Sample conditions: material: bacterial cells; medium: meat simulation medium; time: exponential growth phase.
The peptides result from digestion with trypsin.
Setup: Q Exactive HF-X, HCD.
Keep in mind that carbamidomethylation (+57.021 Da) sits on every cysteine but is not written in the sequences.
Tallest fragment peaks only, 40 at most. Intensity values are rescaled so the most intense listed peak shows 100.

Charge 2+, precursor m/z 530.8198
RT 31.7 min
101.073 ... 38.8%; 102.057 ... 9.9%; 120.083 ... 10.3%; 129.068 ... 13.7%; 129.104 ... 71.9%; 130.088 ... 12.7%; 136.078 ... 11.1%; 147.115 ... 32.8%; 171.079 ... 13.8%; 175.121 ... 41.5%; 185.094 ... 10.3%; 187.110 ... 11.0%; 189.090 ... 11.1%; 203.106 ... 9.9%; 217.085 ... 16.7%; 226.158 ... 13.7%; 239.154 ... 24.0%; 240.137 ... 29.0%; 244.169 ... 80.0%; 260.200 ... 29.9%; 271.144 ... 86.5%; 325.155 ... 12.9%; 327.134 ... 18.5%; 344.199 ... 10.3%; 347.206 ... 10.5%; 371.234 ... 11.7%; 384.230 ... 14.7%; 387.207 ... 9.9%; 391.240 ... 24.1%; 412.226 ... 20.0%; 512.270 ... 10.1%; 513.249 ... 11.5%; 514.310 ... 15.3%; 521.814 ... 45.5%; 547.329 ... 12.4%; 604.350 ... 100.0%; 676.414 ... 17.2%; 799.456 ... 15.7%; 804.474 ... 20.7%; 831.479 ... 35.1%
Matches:
* QKQTAIFPK (very strong)
Mass error: +16.4 ppm; Bonds covered: 5 of 8; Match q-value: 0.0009; Protein: Anaerobic ribonucleoside-triphosphate reductase (nrdD, A0A291BWD3); Protein positions: 233-241; Species: Brochothrix thermosphacta; Residues the ladder does not order: Q1-K2, T4-I6
Annotated peaks: 101.073 = a1+, 120.083 = Imm-F, 129.104 = y1-H2O+, 130.088 = y1-NH3+, 147.115 = y1+, 226.158 = y2-H2O+, 239.154 = b2-H2O+, 240.137 = b2-NH3+, 244.169 = y2+, 391.240 = y3+, 521.814 = precursor-H2O++, 676.414 = y6+, 799.456 = b7-H2O+, 804.474 = y7+
Apparently also in the isolation window: ETGGIGTVATR [z=2] - 175.121 = y1+, 347.206 = y3+, 547.329 = y5+, 604.350 = y6+, 831.479 = y9+